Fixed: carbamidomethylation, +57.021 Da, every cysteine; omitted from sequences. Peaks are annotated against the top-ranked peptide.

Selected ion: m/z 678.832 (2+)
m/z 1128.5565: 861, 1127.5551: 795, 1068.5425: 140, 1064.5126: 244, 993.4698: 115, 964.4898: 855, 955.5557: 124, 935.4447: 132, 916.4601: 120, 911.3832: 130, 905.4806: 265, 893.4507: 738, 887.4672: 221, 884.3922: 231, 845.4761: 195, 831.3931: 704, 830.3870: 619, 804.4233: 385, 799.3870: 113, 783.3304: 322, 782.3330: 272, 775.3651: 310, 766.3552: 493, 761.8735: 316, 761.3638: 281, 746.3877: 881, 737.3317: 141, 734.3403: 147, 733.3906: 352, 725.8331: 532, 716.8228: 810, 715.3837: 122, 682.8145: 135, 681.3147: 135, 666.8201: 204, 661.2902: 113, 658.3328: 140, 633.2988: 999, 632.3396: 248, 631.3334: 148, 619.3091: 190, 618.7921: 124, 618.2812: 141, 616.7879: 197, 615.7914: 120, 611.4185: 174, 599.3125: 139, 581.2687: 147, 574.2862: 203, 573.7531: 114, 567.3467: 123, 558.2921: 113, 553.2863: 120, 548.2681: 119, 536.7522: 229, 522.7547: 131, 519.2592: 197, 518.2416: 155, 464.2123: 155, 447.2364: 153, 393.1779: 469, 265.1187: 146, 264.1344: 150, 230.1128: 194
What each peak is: 230.1128 -> b2 | 393.1779 -> b3 | 447.2364 -> y3 | 464.2123 -> b4 | 619.3091 -> y10-H2O^2 | 633.2988 -> y5 | 746.3877 -> y6 | 893.4507 -> y7 | 964.4898 -> y8 | 1127.5551 -> y9 | 1128.5565 -> y9+i
Candidate sequences:
1) TQYAFLGEWNK - 99%
Chemical formula: C64H89N15O18
Theoretical neutral mass: 1355.6510 Da
Matched intensity: 35%
Residues whose order the peaks leave open: T1-Q2, G7-E8, W9-K11
Likely co-fragmented peptide: AEAHFEIHHYAGSVPYTATGWLEK, charge 4, m/z 679.33; its peaks: 632.3396 -> y5 | 733.3906 -> y6 | 804.4233 -> y7 | 1068.5425 -> y9

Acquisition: Sample source (organism): Adineta vaga. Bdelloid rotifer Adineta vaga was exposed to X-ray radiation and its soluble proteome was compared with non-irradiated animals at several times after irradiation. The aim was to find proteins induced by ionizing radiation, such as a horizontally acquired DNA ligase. The sample: material: whole animal soluble protein extract. Proteins were digested with trypsin. For these measurements the instrument was timsTOF Pro.